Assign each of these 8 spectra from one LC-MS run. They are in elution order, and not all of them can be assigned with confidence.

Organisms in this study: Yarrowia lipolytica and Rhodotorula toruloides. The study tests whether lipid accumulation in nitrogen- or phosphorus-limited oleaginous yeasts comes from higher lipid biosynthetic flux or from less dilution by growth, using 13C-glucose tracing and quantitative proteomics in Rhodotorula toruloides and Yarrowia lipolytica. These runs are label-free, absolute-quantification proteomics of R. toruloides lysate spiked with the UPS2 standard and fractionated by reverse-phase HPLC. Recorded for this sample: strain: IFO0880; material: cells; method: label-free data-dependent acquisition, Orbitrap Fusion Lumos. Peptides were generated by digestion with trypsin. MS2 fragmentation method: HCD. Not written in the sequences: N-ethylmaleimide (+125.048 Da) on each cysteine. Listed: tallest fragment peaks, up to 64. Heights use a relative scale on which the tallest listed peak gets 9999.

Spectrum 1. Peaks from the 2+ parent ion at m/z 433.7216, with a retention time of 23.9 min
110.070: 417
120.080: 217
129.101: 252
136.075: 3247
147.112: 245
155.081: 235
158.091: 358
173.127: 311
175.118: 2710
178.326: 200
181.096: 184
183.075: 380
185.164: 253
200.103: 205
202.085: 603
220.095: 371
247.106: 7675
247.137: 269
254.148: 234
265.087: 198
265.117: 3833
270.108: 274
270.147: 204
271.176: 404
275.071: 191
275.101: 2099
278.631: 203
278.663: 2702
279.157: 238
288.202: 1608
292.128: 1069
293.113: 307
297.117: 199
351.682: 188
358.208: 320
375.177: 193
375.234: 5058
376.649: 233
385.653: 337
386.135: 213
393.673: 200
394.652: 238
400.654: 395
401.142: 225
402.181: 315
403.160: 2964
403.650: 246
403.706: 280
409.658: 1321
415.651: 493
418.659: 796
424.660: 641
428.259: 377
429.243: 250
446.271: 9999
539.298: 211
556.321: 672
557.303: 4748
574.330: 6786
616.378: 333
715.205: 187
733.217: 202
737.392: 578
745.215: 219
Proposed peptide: EYQASLR
Match confidence: firm
Formula: C37H59N11O13
Theoretical neutral mass: 865.4294 Da
Precursor neutral mass: 865.429 Da
Peaks accounted for: {"136.075": "Y immonium", "158.091": "y1-17", "175.118": "y1", "200.103": "int(QA)", "265.117": "a2", "271.176": "y2-17", "275.101": "b2-18", "278.663": "y5-18^2+", "279.157": "y5-17^2+", "288.202": "y2", "292.128": "int(YQ)", "293.113": "b2", "358.208": "y3-17", "375.234": "y3", "403.160": "b3-18", "428.259": "y4-18", "429.243": "y4-17", "446.271": "y4", "556.321": "y5-18", "557.303": "y5-17", "574.330": "y5", "737.392": "y6"}

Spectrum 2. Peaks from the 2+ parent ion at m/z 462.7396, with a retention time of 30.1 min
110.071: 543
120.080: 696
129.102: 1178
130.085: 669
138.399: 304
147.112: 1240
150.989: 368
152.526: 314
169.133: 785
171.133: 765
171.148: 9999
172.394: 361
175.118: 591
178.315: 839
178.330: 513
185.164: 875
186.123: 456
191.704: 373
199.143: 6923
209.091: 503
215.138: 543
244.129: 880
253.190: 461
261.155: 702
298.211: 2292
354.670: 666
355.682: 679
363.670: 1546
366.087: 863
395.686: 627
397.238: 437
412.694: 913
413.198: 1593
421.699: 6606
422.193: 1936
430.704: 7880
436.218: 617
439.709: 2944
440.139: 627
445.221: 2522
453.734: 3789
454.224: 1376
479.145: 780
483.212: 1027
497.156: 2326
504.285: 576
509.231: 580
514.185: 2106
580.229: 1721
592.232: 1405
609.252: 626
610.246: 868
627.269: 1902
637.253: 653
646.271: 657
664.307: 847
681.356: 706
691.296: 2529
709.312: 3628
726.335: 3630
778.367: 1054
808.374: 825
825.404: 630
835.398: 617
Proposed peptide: not identified
Precursor neutral mass: 923.465 Da

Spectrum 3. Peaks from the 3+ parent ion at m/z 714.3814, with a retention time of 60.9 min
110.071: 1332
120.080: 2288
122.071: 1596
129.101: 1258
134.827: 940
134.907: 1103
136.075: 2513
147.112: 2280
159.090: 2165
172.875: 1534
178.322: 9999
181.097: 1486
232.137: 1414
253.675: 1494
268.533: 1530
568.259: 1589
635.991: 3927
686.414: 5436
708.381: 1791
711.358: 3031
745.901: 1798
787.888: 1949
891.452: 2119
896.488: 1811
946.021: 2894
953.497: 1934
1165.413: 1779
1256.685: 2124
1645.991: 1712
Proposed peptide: unassigned
Precursor neutral mass: 2140.122 Da

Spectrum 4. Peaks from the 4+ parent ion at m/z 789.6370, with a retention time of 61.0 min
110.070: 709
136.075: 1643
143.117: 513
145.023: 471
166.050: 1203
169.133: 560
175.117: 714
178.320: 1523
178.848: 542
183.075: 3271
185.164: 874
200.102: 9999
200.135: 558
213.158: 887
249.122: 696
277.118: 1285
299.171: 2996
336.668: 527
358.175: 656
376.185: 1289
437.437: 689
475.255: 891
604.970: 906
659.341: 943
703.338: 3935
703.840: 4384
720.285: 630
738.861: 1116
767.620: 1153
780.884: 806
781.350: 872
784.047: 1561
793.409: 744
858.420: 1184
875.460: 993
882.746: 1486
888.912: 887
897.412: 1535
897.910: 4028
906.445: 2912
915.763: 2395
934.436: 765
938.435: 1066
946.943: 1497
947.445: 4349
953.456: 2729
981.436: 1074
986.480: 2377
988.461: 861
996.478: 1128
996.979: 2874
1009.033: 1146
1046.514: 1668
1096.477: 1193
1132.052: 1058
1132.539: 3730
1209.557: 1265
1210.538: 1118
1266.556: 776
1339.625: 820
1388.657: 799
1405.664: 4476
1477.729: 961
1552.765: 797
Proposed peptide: unassigned
Precursor neutral mass: 3154.519 Da

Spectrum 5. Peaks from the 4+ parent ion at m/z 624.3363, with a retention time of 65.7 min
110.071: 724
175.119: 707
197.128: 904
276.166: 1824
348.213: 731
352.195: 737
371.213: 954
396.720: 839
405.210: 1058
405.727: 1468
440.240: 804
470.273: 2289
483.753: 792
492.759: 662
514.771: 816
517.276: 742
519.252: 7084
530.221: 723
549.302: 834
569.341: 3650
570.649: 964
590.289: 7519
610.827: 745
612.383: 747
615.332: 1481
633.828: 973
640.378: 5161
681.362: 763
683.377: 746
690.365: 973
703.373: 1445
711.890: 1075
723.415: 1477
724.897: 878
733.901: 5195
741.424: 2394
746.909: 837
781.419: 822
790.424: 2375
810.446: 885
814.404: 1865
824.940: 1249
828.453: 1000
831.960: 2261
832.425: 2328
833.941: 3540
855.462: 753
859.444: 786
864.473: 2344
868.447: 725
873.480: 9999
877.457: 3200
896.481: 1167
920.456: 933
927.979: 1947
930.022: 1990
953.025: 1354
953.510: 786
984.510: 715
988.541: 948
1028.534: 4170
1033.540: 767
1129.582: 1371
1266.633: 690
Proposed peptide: no peptide assigned
Precursor neutral mass: 2493.316 Da

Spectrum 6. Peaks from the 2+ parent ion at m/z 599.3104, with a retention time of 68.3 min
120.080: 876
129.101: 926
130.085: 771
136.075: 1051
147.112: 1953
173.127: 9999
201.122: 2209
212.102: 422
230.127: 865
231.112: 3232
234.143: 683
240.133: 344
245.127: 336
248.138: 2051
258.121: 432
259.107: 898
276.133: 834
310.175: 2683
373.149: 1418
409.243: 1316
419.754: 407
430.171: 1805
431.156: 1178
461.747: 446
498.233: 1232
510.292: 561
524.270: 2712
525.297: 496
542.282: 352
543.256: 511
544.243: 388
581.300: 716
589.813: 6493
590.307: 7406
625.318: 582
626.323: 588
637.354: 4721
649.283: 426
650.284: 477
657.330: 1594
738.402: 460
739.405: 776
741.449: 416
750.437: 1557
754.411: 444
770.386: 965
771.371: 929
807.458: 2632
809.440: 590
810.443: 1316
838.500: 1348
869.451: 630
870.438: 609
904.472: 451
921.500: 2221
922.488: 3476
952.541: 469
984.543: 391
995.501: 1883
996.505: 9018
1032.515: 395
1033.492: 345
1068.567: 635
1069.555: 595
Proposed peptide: unknown
Precursor neutral mass: 1196.606 Da

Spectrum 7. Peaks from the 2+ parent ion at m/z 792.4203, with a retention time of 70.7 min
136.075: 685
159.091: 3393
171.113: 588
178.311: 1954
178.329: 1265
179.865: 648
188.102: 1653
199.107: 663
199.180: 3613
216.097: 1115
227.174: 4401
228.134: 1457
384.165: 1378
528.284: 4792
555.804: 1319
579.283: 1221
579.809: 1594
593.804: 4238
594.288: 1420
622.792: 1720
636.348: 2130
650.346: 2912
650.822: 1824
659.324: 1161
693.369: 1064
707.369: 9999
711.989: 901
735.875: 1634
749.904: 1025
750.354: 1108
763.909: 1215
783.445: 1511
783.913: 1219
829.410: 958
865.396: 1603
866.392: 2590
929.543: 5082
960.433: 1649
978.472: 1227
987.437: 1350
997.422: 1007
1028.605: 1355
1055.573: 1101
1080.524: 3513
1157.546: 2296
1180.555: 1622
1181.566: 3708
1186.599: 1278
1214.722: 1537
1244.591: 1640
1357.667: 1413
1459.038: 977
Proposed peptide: no confident match
Precursor neutral mass: 1582.826 Da

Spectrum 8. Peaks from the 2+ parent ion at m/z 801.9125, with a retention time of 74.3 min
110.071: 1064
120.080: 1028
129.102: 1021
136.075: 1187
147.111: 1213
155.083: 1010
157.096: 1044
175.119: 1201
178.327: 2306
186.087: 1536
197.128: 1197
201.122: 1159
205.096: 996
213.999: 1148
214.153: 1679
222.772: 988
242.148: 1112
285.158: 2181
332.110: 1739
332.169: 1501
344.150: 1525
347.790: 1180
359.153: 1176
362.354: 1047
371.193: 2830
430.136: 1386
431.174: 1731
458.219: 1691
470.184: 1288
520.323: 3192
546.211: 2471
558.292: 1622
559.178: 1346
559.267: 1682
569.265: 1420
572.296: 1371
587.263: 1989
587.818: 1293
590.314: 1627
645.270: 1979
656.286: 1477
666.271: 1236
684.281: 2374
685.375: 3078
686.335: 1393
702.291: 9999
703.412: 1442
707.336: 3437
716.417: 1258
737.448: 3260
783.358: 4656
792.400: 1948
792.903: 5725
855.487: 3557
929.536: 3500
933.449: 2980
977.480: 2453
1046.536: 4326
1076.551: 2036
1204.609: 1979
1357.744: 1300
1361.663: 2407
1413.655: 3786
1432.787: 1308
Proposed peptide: QIESVLDDIGSDAIK
Match confidence: fair
Precursor neutral mass: 1601.810 Da
Peaks accounted for: {"129.102": "y1-18", "147.111": "y1", "214.153": "a2", "242.148": "b2", "371.193": "b3", "458.219": "b4", "572.296": "y6-18", "590.314": "y6", "685.375": "y7-18", "703.412": "y7", "792.903": "prec-18^2+", "933.449": "y9", "1046.536": "y10", "1361.663": "y13"}